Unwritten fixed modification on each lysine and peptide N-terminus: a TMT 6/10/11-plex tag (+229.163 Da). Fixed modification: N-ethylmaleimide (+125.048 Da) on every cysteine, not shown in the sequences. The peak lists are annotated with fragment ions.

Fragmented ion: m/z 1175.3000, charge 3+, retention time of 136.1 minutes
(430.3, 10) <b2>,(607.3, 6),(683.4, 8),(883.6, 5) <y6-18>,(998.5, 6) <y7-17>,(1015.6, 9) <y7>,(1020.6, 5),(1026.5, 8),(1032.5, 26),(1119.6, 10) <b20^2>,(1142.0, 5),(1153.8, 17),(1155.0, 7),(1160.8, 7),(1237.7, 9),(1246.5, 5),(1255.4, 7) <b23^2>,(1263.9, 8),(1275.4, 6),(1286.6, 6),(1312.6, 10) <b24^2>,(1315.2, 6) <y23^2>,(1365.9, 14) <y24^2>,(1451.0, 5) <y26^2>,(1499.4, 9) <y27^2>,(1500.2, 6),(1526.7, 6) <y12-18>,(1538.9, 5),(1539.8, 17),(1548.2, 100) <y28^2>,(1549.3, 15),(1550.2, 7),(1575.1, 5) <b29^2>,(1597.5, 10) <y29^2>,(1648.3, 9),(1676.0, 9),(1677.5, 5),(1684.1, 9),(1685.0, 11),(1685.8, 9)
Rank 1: TVPPAVTGVTFLSGGQSEEEASINLNAINK with a sodium ion in place of a proton (+21.982 Da); the site is not settled - 40%
Precursor neutral mass: 3522.878 Da

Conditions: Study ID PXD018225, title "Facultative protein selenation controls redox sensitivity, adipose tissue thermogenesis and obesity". organism=Mus musculus. Cleavage enzyme: trypsin. How were the spectra acquired? On LTQ Orbitrap Velos, using CID. Expect fragment mass errors of up to 0.5 m/z.